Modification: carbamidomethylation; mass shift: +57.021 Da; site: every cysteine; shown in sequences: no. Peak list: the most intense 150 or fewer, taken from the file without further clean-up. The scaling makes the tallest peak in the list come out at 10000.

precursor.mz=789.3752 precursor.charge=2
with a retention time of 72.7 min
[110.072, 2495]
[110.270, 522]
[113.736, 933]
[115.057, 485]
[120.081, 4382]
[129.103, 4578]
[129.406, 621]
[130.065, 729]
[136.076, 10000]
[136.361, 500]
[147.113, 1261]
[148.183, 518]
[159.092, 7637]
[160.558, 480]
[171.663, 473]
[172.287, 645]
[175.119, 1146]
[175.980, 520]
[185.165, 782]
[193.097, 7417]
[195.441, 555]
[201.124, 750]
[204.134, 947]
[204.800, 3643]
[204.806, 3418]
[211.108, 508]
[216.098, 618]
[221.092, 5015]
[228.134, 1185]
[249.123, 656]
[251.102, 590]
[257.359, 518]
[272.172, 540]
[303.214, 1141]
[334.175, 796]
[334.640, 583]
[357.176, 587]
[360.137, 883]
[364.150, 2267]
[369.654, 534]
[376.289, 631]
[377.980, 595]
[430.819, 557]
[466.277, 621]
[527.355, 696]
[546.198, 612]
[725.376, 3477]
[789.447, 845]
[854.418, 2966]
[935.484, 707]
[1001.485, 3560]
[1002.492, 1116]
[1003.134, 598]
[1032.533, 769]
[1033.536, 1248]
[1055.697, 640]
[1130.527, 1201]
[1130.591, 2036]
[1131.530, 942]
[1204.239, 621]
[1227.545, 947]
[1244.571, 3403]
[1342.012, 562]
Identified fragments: 147.113 (y1), 303.214 (y2), 466.277 (y3), 725.376 (y5), 854.418 (y6), 1001.485 (y7), 1130.527 (y8), 1244.571 (y9), 221.092 (b2), 334.175 (b3), 129.103 (y1-H2O), 1227.545 (y9-NH3), 193.097 (a2), 228.134 (internal-LN), 357.176 (internal-LNE), 120.081 (Imm-F), 136.076 (Imm-Y), 1002.492 (y7 M+1), 1131.530 (y8 M+1)
Proposed sequence: GYLNEFEQMYRK (confident, 99%)
Calculated monoisotopic mass: 1576.7344 Da; Mass error: +0.9 ppm; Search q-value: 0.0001; Observed mass: 1576.736 Da; Residues whose order the peaks leave open: G1-Y2, Q8-M9

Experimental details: Protease: trypsin. For these measurements the instrument was Q Exactive.